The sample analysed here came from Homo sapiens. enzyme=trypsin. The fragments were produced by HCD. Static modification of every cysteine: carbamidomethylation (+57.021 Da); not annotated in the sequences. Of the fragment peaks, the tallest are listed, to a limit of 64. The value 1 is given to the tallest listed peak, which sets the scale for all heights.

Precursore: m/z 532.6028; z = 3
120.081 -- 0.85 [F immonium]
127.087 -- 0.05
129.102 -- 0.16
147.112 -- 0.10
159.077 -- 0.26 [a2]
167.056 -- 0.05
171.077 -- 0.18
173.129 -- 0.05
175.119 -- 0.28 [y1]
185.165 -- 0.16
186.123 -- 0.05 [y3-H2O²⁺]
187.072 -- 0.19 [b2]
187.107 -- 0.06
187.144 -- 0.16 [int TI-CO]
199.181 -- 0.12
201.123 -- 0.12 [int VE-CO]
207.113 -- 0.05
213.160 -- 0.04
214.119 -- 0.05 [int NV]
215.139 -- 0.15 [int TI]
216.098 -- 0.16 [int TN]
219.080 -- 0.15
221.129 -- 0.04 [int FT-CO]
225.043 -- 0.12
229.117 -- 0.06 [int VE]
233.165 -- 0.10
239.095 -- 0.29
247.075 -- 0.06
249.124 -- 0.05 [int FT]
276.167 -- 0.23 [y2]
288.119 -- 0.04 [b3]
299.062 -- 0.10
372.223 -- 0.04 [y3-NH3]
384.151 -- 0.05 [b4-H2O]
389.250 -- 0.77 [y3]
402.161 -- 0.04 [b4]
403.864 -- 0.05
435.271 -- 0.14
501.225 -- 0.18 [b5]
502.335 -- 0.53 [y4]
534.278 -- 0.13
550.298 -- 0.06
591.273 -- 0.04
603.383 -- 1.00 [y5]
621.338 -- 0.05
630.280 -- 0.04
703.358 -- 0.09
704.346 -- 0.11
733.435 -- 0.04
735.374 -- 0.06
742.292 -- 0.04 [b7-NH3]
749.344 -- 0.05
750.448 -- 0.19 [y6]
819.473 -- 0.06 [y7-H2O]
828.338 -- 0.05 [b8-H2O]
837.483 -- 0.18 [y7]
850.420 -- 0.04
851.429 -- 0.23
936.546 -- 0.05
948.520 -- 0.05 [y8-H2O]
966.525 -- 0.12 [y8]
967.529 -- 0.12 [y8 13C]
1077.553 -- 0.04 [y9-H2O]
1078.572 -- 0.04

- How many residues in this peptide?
  Its length is 14 residues.

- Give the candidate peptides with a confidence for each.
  {"DATNVEESFTILTR": "99%"}

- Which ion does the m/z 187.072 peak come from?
  mz=187.072; ion=b2; description=the first 2 residues (DA), charge 1+

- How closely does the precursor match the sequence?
  The expected m/z is 532.6019, making the error +1.7 ppm.